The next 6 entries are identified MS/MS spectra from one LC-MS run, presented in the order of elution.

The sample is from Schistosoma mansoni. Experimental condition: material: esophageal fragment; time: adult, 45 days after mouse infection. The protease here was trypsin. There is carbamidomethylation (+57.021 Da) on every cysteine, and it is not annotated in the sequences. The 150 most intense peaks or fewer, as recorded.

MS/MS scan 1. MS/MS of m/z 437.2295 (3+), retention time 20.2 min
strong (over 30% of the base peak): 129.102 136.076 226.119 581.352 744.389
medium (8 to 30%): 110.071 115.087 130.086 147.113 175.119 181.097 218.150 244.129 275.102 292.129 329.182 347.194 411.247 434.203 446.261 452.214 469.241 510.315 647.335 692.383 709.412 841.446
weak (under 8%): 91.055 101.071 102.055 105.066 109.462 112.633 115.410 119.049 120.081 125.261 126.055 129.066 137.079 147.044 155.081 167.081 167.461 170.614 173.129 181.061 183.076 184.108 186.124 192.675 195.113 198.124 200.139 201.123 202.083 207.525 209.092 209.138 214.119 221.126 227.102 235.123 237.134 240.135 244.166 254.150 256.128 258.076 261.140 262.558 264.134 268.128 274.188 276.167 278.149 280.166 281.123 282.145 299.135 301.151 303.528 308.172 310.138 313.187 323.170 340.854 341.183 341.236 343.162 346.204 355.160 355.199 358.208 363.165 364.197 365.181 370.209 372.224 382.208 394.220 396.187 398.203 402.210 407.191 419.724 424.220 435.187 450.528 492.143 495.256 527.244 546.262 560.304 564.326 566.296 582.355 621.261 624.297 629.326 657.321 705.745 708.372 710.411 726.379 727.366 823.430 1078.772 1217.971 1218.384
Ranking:
1) DKPQPPSNVEAK, probability 99%
Elemental formula: C56H92N16O20
Theoretical neutral mass: 1308.6674 Da
Error: -0.5 ppm
Bond coverage: 10 of 11
Matched peaks:
101.07,Q immonium
102.06,E immonium
129.10,y1-H2O
130.09,y1-NH3
147.11,y1
200.14,y2-H2O
201.12,y2-NH3
218.15,y2
226.12,b2-H2O
227.10,b2-NH3
235.12,b4²⁺
244.13,b2
264.13,int PPS-H2O
281.12,int PSN-H2O
282.15,int PPS
299.14,int PSN
301.15,int SNV
313.19,a3
323.17,b3-H2O
329.18,y3-H2O
341.18,b3
343.16,int NVE
347.19,y3
396.19,int PPSN
398.20,int PSNV
446.26,y4
452.21,b4-NH3
469.24,b4
495.26,int PPSNV
527.24,int PSNVE
560.30,y5
566.30,b5
624.30,int PPSNVE
629.33,y6-H2O
647.34,y6
726.38,y7-H2O
727.37,y7-NH3
744.39,y7
823.43,y8-H2O
841.45,y8

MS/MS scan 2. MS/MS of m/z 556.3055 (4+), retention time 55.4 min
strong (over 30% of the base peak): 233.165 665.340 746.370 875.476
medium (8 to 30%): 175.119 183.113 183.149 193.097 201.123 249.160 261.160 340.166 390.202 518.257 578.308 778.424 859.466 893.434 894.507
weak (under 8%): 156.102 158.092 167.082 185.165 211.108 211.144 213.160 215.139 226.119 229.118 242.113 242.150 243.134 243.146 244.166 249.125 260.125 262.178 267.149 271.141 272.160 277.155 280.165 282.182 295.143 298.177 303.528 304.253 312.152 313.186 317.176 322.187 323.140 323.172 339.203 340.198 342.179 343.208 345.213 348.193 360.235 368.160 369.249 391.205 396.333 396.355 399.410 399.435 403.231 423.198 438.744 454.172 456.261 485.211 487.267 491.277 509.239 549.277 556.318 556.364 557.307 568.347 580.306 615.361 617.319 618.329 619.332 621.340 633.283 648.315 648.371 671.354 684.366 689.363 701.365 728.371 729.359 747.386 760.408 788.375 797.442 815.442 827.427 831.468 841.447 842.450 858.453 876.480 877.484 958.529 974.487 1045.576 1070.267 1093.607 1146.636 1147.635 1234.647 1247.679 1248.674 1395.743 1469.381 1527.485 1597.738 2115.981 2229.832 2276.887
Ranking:
1) FIEVPNKFTTGLPLSSMGKR, probability 99%
Elemental formula: C101H164N26O28S
Theoretical neutral mass: 2221.1929 Da
Error: -0.0 ppm
Bond coverage: 13 of 19
Matched peaks:
158.09,y1-NH3
175.12,y1
183.11,int LS-H2O
183.15,int LP-CO
201.12,int LS
211.11,int EV-H2O
211.14,int LP
215.14,int IE-CO
229.12,int EV
233.17,a2
242.11,int TTG-H2O
243.13,int IE
243.15,b2-H2O
249.13,int FT
260.13,int TTG
261.16,b2
272.16,int TGL
280.17,int PLS-H2O
298.18,int PLS
340.20,int PNK
343.21,y3-NH3
360.24,y3
390.20,b3
391.21,b3 isotope
487.27,int PNKF
491.28,y4
578.31,y5
580.31,b10-H2O²⁺
648.32,y6-NH3
665.34,y6
689.36,y13-NH3²⁺
760.41,y7-H2O
778.42,y7
858.45,y8-NH3
875.48,y8
876.48,y8 isotope
1045.58,y10
1146.64,y11
1147.64,y11 isotope
1234.65,b11
1247.68,y12
1248.67,y12 isotope

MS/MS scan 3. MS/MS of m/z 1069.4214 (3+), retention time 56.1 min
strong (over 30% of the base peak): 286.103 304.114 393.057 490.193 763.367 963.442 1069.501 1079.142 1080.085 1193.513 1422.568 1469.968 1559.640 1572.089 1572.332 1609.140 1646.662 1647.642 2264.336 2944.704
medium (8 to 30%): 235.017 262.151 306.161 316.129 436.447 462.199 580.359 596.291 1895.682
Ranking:
1) SSEWFLGCDESFDSHDDNDAENSSNVSR, probability 90%
Elemental formula: C130H184N38O56S
Theoretical neutral mass: 3205.2439 Da
Error: -0.5 ppm
Bond coverage: 8 of 27
Matched peaks:
262.15,y2
286.10,b3-H2O
304.11,b3
316.13,int EW
462.20,a4
490.19,b4
763.37,y7
963.44,y9
1422.57,y13
1559.64,y14
1646.66,y15
1647.64,b14

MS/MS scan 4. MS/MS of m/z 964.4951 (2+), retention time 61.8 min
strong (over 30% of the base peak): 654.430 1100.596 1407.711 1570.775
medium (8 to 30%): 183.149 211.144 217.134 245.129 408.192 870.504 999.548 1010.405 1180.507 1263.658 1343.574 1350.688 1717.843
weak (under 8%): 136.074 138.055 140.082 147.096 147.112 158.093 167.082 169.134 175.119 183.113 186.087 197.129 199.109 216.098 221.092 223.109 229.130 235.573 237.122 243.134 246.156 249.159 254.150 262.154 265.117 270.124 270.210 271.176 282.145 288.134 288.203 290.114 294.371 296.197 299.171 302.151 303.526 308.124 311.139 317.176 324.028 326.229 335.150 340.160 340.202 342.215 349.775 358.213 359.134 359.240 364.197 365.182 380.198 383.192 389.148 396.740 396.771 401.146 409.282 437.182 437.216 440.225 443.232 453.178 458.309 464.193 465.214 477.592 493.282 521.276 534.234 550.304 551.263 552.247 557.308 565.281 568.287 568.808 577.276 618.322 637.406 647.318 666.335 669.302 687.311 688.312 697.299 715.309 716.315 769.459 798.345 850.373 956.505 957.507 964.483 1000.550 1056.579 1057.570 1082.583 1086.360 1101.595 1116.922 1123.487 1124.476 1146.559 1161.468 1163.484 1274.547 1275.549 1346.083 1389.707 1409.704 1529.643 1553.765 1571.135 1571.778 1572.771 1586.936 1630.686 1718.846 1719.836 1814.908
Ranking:
1) IPFYGSYTETDPVVIAR, probability 99%
Elemental formula: C90H134N20O27
Theoretical neutral mass: 1926.9727 Da
Error: +1.5 ppm
Bond coverage: 15 of 16
Protein match: Signal recognition particle 54 kDa protein (G4VKV4)
Residues: 157-173
Taxon: Schistosoma mansoni
Matched peaks:
136.07,Y immonium
158.09,y1-NH3
169.13,int PV-CO
175.12,y1
183.15,a2
197.13,int PV
211.14,b2
217.13,int PF-CO
221.09,int YG
229.13,y2-NH3
237.12,int YT-CO
245.13,int PF
246.16,y2
265.12,int YT
290.11,int YGS-H2O
296.20,int PVV
308.12,int YGS
311.14,int FY
340.20,b3-H2O
342.22,y3-NH3
358.21,b3
359.24,y3
408.19,int PFY
409.28,int PVVI
458.31,y4
465.21,int PFYG
493.28,a4
521.28,b4
552.25,int PFYGS
637.41,y6-NH3
647.32,b6-H2O
654.43,y6
715.31,int PFYGSY
716.32,int PFYGSY isotope
769.46,y7
870.50,y8
999.55,y9
1000.55,y9 isotope
1082.58,y10-H2O
1100.60,y10
1101.60,y10 isotope
1263.66,y11
1274.55,b11
1275.55,b11 isotope
1350.69,y12
1389.71,y13-H2O
1407.71,y13
1570.78,y14
1571.78,y14 isotope
1717.84,y15
1718.85,y15 isotope
1719.84,y15 2nd isotope
1814.91,y16

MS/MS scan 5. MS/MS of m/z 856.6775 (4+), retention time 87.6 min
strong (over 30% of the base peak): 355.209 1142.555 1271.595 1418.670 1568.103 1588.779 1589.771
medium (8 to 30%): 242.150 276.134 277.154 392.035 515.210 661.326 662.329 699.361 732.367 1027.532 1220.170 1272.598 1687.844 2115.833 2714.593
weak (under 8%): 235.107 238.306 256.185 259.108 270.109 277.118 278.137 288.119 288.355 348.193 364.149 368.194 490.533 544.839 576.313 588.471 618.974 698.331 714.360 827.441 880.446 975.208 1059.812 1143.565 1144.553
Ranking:
1) FQSAAVGALQEASEAYLVGLFEDTNLCAIHAK, probability 90%
Elemental formula: C152H235N39O49S
Theoretical neutral mass: 3422.6817 Da
Error: -0.2 ppm
Bond coverage: 11 of 31
Protein match: Histone H3 (C4QJB5)
Residues: 85-116
Taxon: Schistosoma mansoni
Matched peaks:
235.11,int AY
242.15,int LQ
259.11,b2-NH3
270.11,int EAS-H2O
276.13,b2
277.12,int FE
277.15,int YL
288.12,int EAS
348.19,int AYL
355.21,y3
364.15,int EAY
661.33,b7
662.33,b7 isotope
699.36,y6
714.36,b8-H2O
732.37,b8
827.44,b9-H2O
1027.53,y9
1142.56,y10
1143.57,y10 isotope
1271.60,y11
1272.60,y11 isotope
1418.67,y12
1588.78,y14
1589.77,y14 isotope
1687.84,y15

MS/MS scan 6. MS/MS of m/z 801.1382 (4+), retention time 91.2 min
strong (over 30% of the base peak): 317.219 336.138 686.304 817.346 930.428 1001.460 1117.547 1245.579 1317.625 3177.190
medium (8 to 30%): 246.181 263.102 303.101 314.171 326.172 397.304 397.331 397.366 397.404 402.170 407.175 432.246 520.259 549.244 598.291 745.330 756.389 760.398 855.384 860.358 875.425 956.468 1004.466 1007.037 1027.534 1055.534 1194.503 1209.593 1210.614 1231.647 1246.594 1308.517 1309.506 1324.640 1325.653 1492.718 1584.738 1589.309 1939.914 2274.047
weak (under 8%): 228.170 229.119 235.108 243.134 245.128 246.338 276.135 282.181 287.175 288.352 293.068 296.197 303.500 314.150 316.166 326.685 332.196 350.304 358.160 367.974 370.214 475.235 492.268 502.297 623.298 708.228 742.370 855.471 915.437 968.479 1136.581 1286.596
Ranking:
1) AEIEDIREVFDLFDFWDGRDGMIDAVK, probability 90%
Elemental formula: C144H213N35O46S
Theoretical neutral mass: 3200.5125 Da
Error: +3.5 ppm
Bond coverage: 7 of 26
Matched peaks:
228.17,y2-H2O
246.18,y2
314.17,b3
317.22,y3
432.25,y4
956.47,b8
1055.53,b9
1317.63,b11
Likely also present: GMFALLPLDTFSHGILENPFALMHQMDR (4+), giving b3 336.14, b4 407.18, b5 520.26, y4 549.24, y5 686.30, y6 817.35, y7 930.43, y8 1001.46, y10 1245.58